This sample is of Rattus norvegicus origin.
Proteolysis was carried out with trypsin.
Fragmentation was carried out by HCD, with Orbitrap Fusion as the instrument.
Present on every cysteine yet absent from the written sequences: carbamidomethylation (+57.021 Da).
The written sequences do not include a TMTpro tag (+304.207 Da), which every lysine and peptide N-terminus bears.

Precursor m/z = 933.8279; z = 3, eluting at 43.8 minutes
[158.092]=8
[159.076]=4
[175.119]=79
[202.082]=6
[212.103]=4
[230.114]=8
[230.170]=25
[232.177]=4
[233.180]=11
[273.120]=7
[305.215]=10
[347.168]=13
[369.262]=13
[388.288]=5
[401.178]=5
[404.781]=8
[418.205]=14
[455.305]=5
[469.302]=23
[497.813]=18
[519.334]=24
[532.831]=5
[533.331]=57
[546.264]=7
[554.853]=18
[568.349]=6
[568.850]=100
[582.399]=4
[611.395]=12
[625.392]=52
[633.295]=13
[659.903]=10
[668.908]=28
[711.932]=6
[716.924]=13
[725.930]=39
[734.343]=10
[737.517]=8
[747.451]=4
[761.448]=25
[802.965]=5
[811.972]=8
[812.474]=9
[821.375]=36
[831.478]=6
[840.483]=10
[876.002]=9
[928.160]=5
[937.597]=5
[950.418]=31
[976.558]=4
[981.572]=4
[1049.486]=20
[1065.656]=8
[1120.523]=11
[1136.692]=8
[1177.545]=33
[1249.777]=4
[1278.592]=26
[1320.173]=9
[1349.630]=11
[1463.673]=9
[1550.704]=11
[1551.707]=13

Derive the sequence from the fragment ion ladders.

The neutral mass of the precursor (m/z 933.8279, 3+) is 2798.462 Da.

y ladder as read from the C-terminus, with water plus a proton (19.018) as the base:
y1 175.119: +156.101 = R
y3 347.168: +172.049 = a gap consistent with D + G
y4 418.205: +71.037 = A
y5 546.264: +128.059 = Q
y6 633.295: +87.031 = S
y7 734.343: +101.048 = T
y8 821.375: +87.032 = S
y9 950.418: +129.043 = E
y10 1049.486: +99.068 = V
y11 1120.523: +71.037 = A
y12 1177.545: +57.022 = G
y13 1278.592: +101.047 = T
y14 1349.630: +71.038 = A
y15 1463.673: +114.043 = N
y16 1550.704: +87.031 = S
Gap from the last y ion to MH+: 1248.77 = a stretch of undetermined residues

Series: b; read from: N-terminus; start: a proton (1.007):
b1 737.517: +736.510 = K(+304.21) with the terminal +304.21
b3 937.597: +200.080 = a gap consistent with A + E
b(n) 1065.656: +128.059 = a gap consistent with Q, or A + G
b(n) 1136.692: +71.036 = A
b(n) 1249.777: +113.085 = L/I

That gives K<gap 200.080><gap 128.059>ALSNATGAVESTSQA<gap 172.049>R; these steps do not settle the rest. I and L are not distinguished.

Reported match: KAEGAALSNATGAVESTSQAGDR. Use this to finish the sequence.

200.080 = AE (calculated 200.080)
128.059 = GA (calculated 128.059)
172.049 = GD (calculated 172.048)
The whole peptide comes to 2798.466 Da, against 2798.462 measured.

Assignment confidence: near certain, 99%
Fragment ions:
158.092  y1-NH3
159.076  int TG
175.119  y1
202.082  int SN
212.103  int ATG-H2O
230.114  int ATG
273.120  y2-NH3
305.215  tag ion
347.168  y3
369.262  b1++
401.178  y4-NH3
404.781  b2++
418.205  y4
469.302  b3++
497.813  b4++
533.331  b5++
546.264  y5
568.850  b6++
625.392  b7++
633.295  y6
659.903  b8-H2O++
668.908  b8++
716.924  b9-H2O++
725.930  b9++
734.343  y7
737.517  b1
761.448  b10++
802.965  b11-H2O++
811.972  b11++
812.474  b11++ isotope
821.375  y8
831.478  b12-H2O++
840.483  b12++
876.002  b13++
928.160  prec-NH3+++
937.597  b3
950.418  y9
1049.486  y10
1065.656  b5
1120.523  y11
1136.692  b6
1177.545  y12
1249.777  b7
1278.592  y13
1349.630  y14
1463.673  y15
1550.704  y16
1551.707  y16 isotope